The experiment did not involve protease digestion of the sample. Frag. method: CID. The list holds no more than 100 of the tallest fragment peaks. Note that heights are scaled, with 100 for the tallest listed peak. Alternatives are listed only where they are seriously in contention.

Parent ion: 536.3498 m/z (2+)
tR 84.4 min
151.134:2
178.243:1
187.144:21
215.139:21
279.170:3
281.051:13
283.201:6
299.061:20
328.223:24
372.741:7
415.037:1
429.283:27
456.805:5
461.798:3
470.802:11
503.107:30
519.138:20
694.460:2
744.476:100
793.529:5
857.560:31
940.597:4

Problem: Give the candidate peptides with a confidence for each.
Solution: TLLPLRVFL (near certain)

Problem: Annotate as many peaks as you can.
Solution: 279.17 [y2 +FL], 744.48 [y6], 372.74 [y6(2+)], 857.56 [y7 +L], 429.28 [y7(2+)], 215.14 [b2 +TL], 328.22 [b3 +L], 694.46 [b6 +PLR], 793.53 [b7 +V], 940.60 [b8 +F], 470.80 [b8(2+)], 461.80 [b8-H2O(2+)], 187.14 [a2]

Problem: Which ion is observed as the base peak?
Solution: Peak at m/z 744.476, assigned y6: the last 6 residues (PLRVFL), charge 1+.